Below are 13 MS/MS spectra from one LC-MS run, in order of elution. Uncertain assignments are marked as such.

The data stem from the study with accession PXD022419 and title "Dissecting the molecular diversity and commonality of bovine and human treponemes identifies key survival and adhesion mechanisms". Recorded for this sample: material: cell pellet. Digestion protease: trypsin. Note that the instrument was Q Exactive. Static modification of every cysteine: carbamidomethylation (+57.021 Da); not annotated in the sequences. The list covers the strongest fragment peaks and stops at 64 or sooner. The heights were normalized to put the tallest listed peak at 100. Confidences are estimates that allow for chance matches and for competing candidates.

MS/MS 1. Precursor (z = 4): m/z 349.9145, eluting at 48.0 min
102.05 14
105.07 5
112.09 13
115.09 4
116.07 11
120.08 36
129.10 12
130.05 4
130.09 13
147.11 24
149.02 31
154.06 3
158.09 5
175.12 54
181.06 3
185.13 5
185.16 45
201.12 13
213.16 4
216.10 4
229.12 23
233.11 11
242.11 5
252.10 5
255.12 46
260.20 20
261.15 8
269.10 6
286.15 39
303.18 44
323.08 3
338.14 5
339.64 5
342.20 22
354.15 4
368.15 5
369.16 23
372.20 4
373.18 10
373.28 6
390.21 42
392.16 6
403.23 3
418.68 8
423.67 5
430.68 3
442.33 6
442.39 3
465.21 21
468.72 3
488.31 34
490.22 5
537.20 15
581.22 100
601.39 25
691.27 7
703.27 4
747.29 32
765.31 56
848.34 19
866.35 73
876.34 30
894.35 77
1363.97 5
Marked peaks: 102.05 [imm E] | 112.09 [imm R-NH3] | 158.09 [y1-NH3] | 175.12 [y1] | 201.12 [internal-TV] | 216.10 [internal-SQ] | 286.15 [y2-NH3] | 303.18 [y2] | 372.20 [y3-H2O] | 373.18 [y3-NH3] | 390.21 [y3] | 581.22 [b6] | 747.29 [b8-H2O] | 765.31 [b8] | 866.35 [a9] | 876.34 [b9-H2O] | 894.35 [b9]
Likeliest peptide: GGITVDPSELSQR with a calcium ion in place of two protons (+37.947 Da); the site is not settled 90%

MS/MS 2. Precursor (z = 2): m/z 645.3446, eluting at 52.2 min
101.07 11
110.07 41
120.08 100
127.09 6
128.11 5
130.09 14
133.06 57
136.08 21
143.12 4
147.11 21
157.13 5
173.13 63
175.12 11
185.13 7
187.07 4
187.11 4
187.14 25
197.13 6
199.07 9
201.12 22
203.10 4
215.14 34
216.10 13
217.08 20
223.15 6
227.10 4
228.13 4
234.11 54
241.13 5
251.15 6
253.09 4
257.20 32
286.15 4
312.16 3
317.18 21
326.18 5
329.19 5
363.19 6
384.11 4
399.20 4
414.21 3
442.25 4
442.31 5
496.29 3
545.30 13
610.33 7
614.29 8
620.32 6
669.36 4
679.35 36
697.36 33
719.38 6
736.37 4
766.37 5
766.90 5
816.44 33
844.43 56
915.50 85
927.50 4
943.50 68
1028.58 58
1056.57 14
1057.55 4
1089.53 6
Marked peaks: 120.08 [imm F] | 133.06 [y1] | 187.14 [internal-IT-CO] | 197.13 [internal-IT-H2O] | 215.14 [internal-IT] | 216.10 [y2-H2O] | 217.08 [y2-NH3] | 227.10 [internal-EP] | 228.13 [internal-LN] | 234.11 [y2] | 286.15 [b2] | 414.21 [b7-NH3++] | 496.29 [b4] | 610.33 [b5] | 669.36 [a6] | 679.35 [b6-H2O] | 697.36 [b6] | 816.44 [a7] | 844.43 [b7] | 915.50 [a8] | 943.50 [b8] | 1028.58 [a9] | 1056.57 [b9]
Likeliest peptide: REPLNSFVITN 99%
Bond coverage: 8 of 10
Order not shown by the fragments: R1-E2, P3-L4

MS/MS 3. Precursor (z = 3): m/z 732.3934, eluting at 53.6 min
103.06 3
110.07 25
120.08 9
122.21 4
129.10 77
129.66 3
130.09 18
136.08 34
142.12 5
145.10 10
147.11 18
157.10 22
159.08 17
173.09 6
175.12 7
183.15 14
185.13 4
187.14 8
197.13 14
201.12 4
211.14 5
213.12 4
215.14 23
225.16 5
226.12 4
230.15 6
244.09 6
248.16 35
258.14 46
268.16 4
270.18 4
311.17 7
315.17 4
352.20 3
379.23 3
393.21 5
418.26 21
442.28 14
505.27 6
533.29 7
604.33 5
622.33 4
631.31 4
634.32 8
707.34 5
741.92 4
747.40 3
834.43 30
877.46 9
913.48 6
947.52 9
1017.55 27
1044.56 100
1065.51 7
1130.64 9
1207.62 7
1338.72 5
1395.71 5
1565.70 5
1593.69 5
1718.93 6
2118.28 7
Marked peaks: 110.07 [imm H] | 129.10 [a2] | 130.09 [y1-NH3] | 145.10 [internal-TA-CO] | 147.11 [y1] | 157.10 [b2] | 159.08 [internal-SA] | 173.09 [internal-TA] | 187.14 [internal-IT-CO] | 197.13 [internal-IT-H2O] | 201.12 [y4-NH3++] | 215.14 [internal-IT] | 230.15 [y2-H2O] | 244.09 [internal-AN[Deamidated]G] | 248.16 [y2] | 258.14 [y5-H2O++] | 270.18 [b3] | 315.17 [internal-VGSA] | 393.21 [y8-H2O++] | 418.26 [y4] | 533.29 [y5] | 604.33 [y6] | 877.46 [y18++] | 1017.55 [y10] | 1130.64 [y11] | 1338.72 [y13]
Likeliest peptide: GVITAN[Deamidated]GVGSAHITIQAADGITK 90%
Bond coverage: 11 of 22
Order not shown by the fragments: G1-V2, T4-A5, N6-S10, A11-H12, T14-A17, G20-I21

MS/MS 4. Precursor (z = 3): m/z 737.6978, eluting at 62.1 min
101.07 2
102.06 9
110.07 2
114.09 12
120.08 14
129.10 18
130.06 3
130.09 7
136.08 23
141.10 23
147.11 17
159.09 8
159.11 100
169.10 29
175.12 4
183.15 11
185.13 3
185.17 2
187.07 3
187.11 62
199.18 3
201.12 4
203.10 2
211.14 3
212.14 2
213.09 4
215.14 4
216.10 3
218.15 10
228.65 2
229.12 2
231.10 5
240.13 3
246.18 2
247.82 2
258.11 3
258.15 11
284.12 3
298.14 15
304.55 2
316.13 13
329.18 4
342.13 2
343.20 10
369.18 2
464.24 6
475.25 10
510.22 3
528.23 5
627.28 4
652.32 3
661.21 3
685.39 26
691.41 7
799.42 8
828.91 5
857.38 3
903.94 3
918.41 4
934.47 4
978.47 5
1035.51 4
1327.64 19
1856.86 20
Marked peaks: 101.07 [imm Q] | 102.06 [imm E] | 129.10 [y1-H2O] | 130.09 [y1-NH3] | 136.08 [imm Y] | 147.11 [y1] | 159.11 [a2] | 169.10 [b2-H2O] | 183.15 [internal-PI-CO] | 187.11 [b2] | 201.12 [y2-NH3] | 203.10 [internal-ET-CO] | 211.14 [internal-PI] | 213.09 [internal-ET-H2O] | 215.14 [internal-TL] | 218.15 [y2] | 229.12 [y4-H2O++] | 231.10 [internal-ET] | 240.13 [b3-H2O] | 258.11 [internal-EQ] | 258.15 [b3] | 298.14 [internal-PAE] | 329.18 [y3-NH3] | 343.20 [y6++] | 369.18 [internal-APAE] | 475.25 [y4] | 528.23 [internal-PAETE] | 685.39 [y6] | 799.42 [y7] | 828.91 [y14++] | 1327.64 [y11] | 1856.86 [y16]
Likeliest peptide: SVAPAETEVYETLNPIEQAK + a sodium ion in place of a proton (+21.982 Da) (site open) 90%

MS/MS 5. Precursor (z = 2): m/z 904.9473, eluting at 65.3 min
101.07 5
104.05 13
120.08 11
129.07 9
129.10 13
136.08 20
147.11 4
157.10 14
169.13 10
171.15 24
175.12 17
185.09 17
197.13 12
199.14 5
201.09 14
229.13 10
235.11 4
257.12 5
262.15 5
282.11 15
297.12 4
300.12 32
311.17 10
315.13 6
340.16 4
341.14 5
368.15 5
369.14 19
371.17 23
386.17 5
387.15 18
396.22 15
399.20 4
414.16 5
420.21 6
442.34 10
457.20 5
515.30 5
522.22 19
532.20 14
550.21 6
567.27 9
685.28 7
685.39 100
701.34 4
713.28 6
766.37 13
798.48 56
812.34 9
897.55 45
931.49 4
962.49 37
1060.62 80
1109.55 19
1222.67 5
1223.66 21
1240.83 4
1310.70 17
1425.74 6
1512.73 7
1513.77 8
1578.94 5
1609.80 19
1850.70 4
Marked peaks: 101.07 [a2] | 120.08 [imm F] | 129.07 [b2] | 129.10 [y1-H2O] | 147.11 [y1] | 229.13 [a4] | 257.12 [b4] | 368.15 [b5-H2O] | 386.17 [b5] | 420.21 [y4] | 457.20 [b6] | 567.27 [y5] | 766.37 [y7] | 962.49 [y9] | 1109.55 [y10]
Likeliest peptide: AGGAEAELFPVAQFSADK picked at isotope +1 90%
Bond coverage: 10 of 17
Order not shown by the fragments: A1-G2, G3-A4, E7-L8, P10-V11, A12-Q13, S15-D17

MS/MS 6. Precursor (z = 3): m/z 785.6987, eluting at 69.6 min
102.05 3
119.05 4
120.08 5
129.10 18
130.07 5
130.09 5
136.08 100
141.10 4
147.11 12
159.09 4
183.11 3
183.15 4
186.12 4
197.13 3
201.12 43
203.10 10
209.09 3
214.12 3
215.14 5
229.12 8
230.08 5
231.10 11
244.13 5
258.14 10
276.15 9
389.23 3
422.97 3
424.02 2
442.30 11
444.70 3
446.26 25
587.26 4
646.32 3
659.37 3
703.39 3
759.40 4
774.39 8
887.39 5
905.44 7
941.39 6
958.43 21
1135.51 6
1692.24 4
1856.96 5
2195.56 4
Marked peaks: 102.05 [imm E] | 129.10 [y1-H2O] | 130.07 [y2-NH3++] | 130.09 [y1-NH3] | 136.08 [imm Y] | 147.11 [y1] | 159.09 [imm W] | 186.12 [internal-NV-CO] | 201.12 [a2] | 203.10 [internal-TE-CO] | 214.12 [internal-NV] | 229.12 [b2] | 230.08 [internal-N[Deamidated]N] | 231.10 [internal-TE] | 244.13 [internal-DK] | 258.14 [y2-H2O] | 276.15 [y2] | 389.23 [y3] | 444.70 [y8-NH3++] | 446.26 [y4] | 587.26 [b5] | 659.37 [y6] | 774.39 [y7] | 887.39 [b7] | 905.44 [y8] | 941.39 [b8-NH3] | 958.43 [b8] | 1135.51 [y10]
Likeliest peptide: DIDKDWNAYVTEMN[Deamidated]NVGIEK 90% / DIDKDWNAYVTEMNN[Deamidated]VGIEK 5%
Too few site-determining ions to place the modification firmly.
Bond coverage: 12 of 19
Order not shown by the fragments: D1-I2, D3-D5, W6-N7, Y9-V10, T11-E12, N15-V16

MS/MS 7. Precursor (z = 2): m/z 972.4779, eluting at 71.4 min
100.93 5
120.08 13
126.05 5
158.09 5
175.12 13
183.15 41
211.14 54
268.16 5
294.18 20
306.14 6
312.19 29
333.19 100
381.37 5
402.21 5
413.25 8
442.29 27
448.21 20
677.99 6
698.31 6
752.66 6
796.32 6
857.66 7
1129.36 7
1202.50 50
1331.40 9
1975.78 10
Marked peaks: 120.08 [imm F] | 158.09 [y1-NH3] | 175.12 [y1] | 183.15 [a2] | 211.14 [b2] | 294.18 [internal-PLT-H2O] | 306.14 [internal-TFG] | 312.19 [internal-PLT] | 333.19 [y3] | 448.21 [y4] | 698.31 [y6] | 1202.50 [y11]
Likeliest peptide: IPLTFGIGGDFQSYN[Deamidated]GTR 85%
Bond coverage: 6 of 17
Order not shown by the fragments: I1-P2, L3-I7, G8-Q12, S13-Y14, G16-T17

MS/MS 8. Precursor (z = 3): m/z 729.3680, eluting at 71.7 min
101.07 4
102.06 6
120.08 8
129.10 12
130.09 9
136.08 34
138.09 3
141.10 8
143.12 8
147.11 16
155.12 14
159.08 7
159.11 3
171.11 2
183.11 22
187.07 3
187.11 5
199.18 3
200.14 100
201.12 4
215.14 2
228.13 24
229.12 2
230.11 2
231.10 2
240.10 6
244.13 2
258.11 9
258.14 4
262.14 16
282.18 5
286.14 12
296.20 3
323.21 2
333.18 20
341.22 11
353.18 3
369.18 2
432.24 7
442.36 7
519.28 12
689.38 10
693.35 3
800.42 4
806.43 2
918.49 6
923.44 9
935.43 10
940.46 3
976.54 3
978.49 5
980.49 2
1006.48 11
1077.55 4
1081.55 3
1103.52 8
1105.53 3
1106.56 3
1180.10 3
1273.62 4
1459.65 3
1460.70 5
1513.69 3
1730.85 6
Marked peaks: 101.07 [imm Q] | 129.10 [y1-H2O] | 130.09 [y1-NH3] | 136.08 [imm Y] | 143.12 [internal-GL-CO] | 147.11 [y1] | 159.08 [internal-TG] | 159.11 [internal-SV-CO] | 171.11 [internal-GL] | 183.11 [internal-IS-H2O] | 187.07 [internal-AD] | 187.11 [internal-SV] | 200.14 [a2] | 201.12 [internal-IS] | 215.14 [internal-LT] | 228.13 [b2] | 229.12 [internal-LD] | 230.11 [internal-TQ] | 244.13 [y2-H2O] | 258.14 [internal-GIS] | 262.14 [y2] | 286.14 [internal-LDG] | 323.21 [b3-H2O] | 333.18 [y3] | 341.22 [b3] | 432.24 [y4] | 519.28 [y5] | 689.38 [y7] | 918.49 [y9] | 923.44 [y18++] | 978.49 [a10] | 1006.48 [b10] | 1081.55 [y10] | 1730.85 [y17]
Likeliest peptide: NLLDGLTGEAVYTQGISVADK with a sodium ion in place of a proton (+21.982 Da) (unlocalised) 90%

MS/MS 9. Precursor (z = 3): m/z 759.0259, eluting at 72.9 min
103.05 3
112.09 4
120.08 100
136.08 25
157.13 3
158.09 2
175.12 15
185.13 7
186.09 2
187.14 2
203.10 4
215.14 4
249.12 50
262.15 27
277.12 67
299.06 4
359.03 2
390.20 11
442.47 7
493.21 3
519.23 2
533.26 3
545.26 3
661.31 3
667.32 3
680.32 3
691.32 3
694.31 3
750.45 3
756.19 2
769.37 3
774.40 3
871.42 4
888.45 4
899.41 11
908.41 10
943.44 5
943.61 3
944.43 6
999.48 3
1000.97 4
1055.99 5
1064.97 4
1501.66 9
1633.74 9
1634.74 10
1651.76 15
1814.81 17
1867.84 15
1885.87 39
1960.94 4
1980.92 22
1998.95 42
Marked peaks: 112.09 [imm R-NH3] | 120.08 [imm F] | 136.08 [imm Y] | 157.13 [internal-LA-CO] | 158.09 [y1-NH3] | 175.12 [y1] | 185.13 [internal-LA] | 249.12 [a2] | 262.15 [y2] | 277.12 [b2] | 390.20 [b3] | 533.26 [y5] | 691.32 [y13++] | 769.37 [y15++] | 774.40 [y7] | 871.42 [y8-NH3] | 888.45 [y8] | 899.41 [y17-NH3++] | 943.44 [y18++] | 1055.99 [y20-NH3++] | 1501.66 [b14] | 1633.74 [y16-H2O] | 1634.74 [y16-NH3] | 1651.76 [y16] | 1814.81 [y17] | 1867.84 [b18-NH3] | 1885.87 [y18] | 1980.92 [y19-H2O] | 1998.95 [y19]
Likeliest peptide: FELAYNGVAIAAENLQAAESR + a calcium ion in place of two protons (+37.947 Da) (site open) 90%

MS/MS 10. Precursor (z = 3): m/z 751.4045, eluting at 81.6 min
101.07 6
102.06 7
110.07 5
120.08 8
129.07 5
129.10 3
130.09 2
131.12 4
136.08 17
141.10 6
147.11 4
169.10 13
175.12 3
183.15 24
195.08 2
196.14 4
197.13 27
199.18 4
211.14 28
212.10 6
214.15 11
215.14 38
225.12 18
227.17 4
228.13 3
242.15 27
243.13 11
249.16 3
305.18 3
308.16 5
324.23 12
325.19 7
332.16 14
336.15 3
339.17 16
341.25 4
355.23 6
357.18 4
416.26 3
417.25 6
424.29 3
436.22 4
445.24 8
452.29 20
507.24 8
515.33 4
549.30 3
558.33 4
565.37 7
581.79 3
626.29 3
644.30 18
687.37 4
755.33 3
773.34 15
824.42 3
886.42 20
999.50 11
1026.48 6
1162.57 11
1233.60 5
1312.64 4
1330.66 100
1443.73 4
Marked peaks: 101.07 [imm Q] | 102.06 [a1] | 110.07 [imm H] | 129.10 [y1-H2O] | 130.09 [y1-NH3] | 136.08 [imm Y] | 141.10 [internal-PA-CO] | 147.11 [y1] | 169.10 [internal-PA] | 183.15 [internal-PL-CO] | 199.18 [internal-LL-CO] | 211.14 [internal-PL] | 212.10 [internal-NP] | 214.15 [internal-LQ-CO] | 215.14 [a2] | 225.12 [b2-H2O] | 227.17 [internal-LL] | 228.13 [internal-LN] | 242.15 [internal-LQ] | 243.13 [b2] | 305.18 [y3] | 324.23 [internal-PLL] | 325.19 [internal-LNP] | 332.16 [internal-PAY] | 339.17 [b3-H2O] | 355.23 [internal-LLQ] | 357.18 [b3] | 436.22 [b4-H2O] | 445.24 [internal-IPAY] | 452.29 [internal-PLLQ] | 507.24 [y5] | 549.30 [b5-H2O] | 558.33 [internal-PAYII] | 565.37 [internal-PLLQI] | 581.79 [y10++] | 626.29 [y6-H2O] | 644.30 [y6] | 755.33 [y7-H2O] | 773.34 [y7] | 886.42 [y8] | 999.50 [y9] | 1162.57 [y10] | 1233.60 [y11] | 1312.64 [y12-H2O] | 1330.66 [y12]
Likeliest peptide: ELNPLLQIPAYIIEHSDSAK picked at isotope +1 99%
Bond coverage: 12 of 19
Order not shown by the fragments: E1-L2, P4-I8, S16-D17, S18-A19

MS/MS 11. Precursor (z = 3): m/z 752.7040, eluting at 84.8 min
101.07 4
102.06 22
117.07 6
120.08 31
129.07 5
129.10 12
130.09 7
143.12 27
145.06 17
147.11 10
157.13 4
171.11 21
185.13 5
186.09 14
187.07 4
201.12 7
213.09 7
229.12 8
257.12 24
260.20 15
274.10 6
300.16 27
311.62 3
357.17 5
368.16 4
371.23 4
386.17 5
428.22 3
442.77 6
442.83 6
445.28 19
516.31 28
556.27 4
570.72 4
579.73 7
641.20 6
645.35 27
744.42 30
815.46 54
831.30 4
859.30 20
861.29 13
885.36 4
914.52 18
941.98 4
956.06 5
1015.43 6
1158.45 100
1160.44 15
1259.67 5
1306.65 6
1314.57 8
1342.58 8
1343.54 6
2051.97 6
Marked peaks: 101.07 [imm Q] | 102.06 [imm E] | 117.07 [a2] | 120.08 [imm F] | 129.07 [internal-AG] | 129.10 [y1-H2O] | 130.09 [y1-NH3] | 143.12 [internal-AV-CO] | 145.06 [b2] | 147.11 [y1] | 157.13 [internal-IA-CO] | 171.11 [internal-AV] | 185.13 [internal-IA] | 186.09 [internal-GQ] | 187.07 [internal-GE] | 201.12 [internal-DL-CO] | 229.12 [internal-DL] | 257.12 [internal-AGQ] | 260.20 [y2] | 274.10 [b3] | 300.16 [internal-IAD] | 371.23 [y3-NH3] | 386.17 [internal-EAGQ] | 445.28 [y4] | 516.31 [y5] | 641.20 [b6] | 645.35 [y6] | 744.42 [y7] | 815.46 [y8] | 859.30 [b8] | 914.52 [y9] | 1158.45 [b11] | 1342.58 [b13]
Likeliest peptide: SGETEDAFIADLAVAVEAGQIK + a sodium ion in place of a proton (+21.982 Da) (site open) 90%

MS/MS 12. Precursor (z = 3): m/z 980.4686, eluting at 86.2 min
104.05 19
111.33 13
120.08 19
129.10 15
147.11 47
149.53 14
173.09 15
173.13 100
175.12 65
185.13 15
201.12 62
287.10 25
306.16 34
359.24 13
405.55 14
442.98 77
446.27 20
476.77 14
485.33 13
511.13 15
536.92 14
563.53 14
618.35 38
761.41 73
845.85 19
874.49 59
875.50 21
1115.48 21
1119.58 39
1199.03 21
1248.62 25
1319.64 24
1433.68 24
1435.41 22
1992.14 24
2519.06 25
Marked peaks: 104.05 [imm M] | 173.09 [internal-TA] | 173.13 [a2] | 175.12 [y1] | 185.13 [internal-LA] | 201.12 [b2] | 359.24 [y3] | 446.27 [y4] | 618.35 [y6] | 761.41 [y7] | 874.49 [y8] | 1119.58 [y10] | 1248.62 [y11] | 1319.64 [y12]
Likeliest peptide: SIEANTADMEVTGTSLAENMLE[Methyl]TASAIR 40%

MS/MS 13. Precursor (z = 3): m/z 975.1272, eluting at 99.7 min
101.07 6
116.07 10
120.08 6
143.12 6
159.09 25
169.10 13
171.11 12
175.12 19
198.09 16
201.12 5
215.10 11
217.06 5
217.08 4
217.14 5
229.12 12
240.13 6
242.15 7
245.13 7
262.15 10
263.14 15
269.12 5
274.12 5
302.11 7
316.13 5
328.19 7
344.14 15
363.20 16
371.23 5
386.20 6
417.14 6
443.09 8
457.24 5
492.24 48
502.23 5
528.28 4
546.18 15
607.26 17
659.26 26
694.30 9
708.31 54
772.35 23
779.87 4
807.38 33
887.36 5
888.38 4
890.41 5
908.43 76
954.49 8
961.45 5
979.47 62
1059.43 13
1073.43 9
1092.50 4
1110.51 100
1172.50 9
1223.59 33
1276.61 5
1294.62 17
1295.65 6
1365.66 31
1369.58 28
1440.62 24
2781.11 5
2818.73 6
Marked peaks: 101.07 [imm Q] | 143.12 [internal-AV-CO] | 159.09 [imm W] | 171.11 [internal-AV] | 175.12 [y1] | 201.12 [a2] | 217.08 [internal-TD] | 229.12 [b2] | 242.15 [internal-AVA] | 262.15 [y2] | 274.12 [internal-DW-CO] | 302.11 [internal-DW] | 316.13 [internal-WE] | 344.14 [b3] | 363.20 [y3] | 386.20 [internal-VQSA] | 417.14 [internal-DDW] | 492.24 [y4] | 546.18 [internal-DDWE] | 607.26 [y5] | 659.26 [b5] | 708.31 [y6] | 772.35 [b6] | 807.38 [y7] | 887.36 [b7] | 890.41 [y8-H2O] | 908.43 [y8] | 961.45 [y9-H2O] | 979.47 [y9] | 1073.43 [b9] | 1092.50 [y10-H2O] | 1110.51 [y10] | 1172.50 [b10] | 1223.59 [y11] | 1276.61 [y12-H2O] | 1294.62 [y12] | 1365.66 [y13] | 1369.58 [b12-H2O] | 1440.62 [b13-H2O]
Likeliest peptide: IDDWELDEGVQSAVAAIMATVTDETSR picked at isotope +1 99%
Bond coverage: 20 of 26
Order not shown by the fragments: I1-D2, W4-E5, E8-G9, Q11-V14